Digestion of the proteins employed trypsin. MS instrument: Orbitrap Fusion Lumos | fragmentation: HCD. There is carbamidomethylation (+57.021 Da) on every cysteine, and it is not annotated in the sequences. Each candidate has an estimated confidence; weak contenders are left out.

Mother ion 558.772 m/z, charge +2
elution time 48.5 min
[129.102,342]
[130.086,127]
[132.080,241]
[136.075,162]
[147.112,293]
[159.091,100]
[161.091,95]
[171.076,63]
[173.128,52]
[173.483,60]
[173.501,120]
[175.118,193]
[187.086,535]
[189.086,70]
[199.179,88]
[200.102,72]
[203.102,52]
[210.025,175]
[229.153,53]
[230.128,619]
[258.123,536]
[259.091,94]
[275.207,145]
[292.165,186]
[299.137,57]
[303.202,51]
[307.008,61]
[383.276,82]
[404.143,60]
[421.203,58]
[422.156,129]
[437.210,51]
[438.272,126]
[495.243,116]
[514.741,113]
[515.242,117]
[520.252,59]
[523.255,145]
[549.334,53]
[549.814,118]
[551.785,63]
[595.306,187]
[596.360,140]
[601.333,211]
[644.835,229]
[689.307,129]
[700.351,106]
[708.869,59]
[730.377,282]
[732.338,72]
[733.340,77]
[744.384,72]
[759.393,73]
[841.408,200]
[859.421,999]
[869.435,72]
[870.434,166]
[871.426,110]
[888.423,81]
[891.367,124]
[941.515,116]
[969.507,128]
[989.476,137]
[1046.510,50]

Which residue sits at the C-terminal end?
K, that is, lysine.

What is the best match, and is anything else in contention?
AWEEYYKK, secure, 99%

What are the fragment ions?
859.421: y6; 230.128: a2; 258.123: b2; 129.102: y1-H2O; 147.112: y1; 730.377: y5; 601.333: y4; 841.408: y6-H2O; 292.165: int. YK; 136.075: Imm-Y; 275.207: y2; 523.255: y7^2; 422.156: int. EEY; 130.086: y1-NH3; 438.272: y3; 515.242: y7-NH3^2+i; 514.741: y7-NH3^2; 159.091: Imm-W; 259.091: int. EE; 404.143: int. EEY-H2O; 421.203: y6-H2O^2

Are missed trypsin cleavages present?
1 (after K7).

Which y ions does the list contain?
y1, y2, y3, y4, y5, y6 and y7.

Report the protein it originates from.
Far upstream element-binding protein 1 (Fubp1, Q91WJ8), residues 581 to 588; the same sequence is also encoded elsewhere (other genes: 1).

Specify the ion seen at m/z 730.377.
That peak, m/z 730.377, is y5: the last 5 residues (EYYKK), charge 1+.